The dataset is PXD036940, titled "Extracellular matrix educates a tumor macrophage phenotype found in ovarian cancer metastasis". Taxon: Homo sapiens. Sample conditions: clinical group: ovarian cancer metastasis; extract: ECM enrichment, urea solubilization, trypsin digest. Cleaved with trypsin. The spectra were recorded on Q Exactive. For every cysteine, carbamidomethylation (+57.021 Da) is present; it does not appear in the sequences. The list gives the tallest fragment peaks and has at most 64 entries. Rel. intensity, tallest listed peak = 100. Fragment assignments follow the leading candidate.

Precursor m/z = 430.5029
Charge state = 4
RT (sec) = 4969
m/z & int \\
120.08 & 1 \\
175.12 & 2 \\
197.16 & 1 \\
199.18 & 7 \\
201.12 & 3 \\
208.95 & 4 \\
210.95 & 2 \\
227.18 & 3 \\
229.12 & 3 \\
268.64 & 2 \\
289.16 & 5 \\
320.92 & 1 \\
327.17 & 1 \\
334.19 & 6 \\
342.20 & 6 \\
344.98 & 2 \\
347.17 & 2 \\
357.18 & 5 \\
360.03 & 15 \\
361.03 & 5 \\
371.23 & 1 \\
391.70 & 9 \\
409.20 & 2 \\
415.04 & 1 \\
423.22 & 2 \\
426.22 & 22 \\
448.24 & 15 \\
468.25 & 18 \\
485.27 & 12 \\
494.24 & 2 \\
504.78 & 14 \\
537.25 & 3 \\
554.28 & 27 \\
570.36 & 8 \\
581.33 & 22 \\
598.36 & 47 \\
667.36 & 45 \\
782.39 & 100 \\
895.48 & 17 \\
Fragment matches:
ion	m/z
y1	175.12
int LL-CO	199.18
int LD-CO	201.12
int LL	227.18
int LD	229.12
y2	289.16
y5^2+	334.19
int LLD	342.20
int LEN	357.18
b3	371.23
y6^2+	391.70
y3-NH3	409.20
y3	426.22
y7^2+	448.24
b4-NH3	468.25
b4	485.27
y8^2+	504.78
y4-NH3	537.25
y4	554.28
a5	570.36
b5-NH3	581.33
b5	598.36
y5	667.36
y6	782.39
y7	895.48
Peptide call: KLENLLLLDLQHNR
Posterior probability: 99%
Mods: none
Theoretical neutral mass: 1717.9839 Da
Error: -0.8 ppm
Backbone bonds with an ion: 11 of 13
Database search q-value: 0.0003
Protein match: Prolargin (PRELP, P51888)
Location: 193-206
Organism: Homo sapiens
Cleavage: one end was not made by the enzyme
Residues the ladder does not order: K1-E3